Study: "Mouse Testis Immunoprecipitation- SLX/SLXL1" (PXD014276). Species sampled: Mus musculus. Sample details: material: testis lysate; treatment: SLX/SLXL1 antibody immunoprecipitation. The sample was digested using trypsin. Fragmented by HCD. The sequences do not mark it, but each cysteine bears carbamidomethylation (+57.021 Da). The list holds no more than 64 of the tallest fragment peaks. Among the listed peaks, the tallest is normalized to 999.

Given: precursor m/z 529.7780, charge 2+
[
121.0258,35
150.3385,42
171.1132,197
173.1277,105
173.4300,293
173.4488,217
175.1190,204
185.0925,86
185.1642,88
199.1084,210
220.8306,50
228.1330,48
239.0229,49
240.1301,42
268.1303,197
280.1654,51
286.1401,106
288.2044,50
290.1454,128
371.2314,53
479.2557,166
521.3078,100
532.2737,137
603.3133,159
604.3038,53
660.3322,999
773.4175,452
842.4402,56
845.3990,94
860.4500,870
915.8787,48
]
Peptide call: TPSLGALEDR
Conf.: near certain
Modified residues: none
Molecular formula: C44H75N13O17
Monoisotopic mass: 1057.5404 Da
Share of listed intensity explained: 74%
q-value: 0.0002
From protein: Coiled-coil domain-containing protein 158 (Ccdc158, Q8CDI6)
Order taken from the database: L7-E8
Peak annotations: 175.1190 (y1 +R) | 290.1454 (y2 +D) | 532.2737 (y4 +LE) | 603.3133 (y5 +A) | 660.3322 (y6 +G) | 773.4175 (y7 +L) | 860.4500 (y8 +S) | 479.2557 (y9^2 +P) | 199.1084 (b2 +TP) | 286.1401 (b3 +S) | 842.4402 (y8-18) | 268.1303 (b3-18) | 171.1132 (a2) | 185.0925 (int. PS)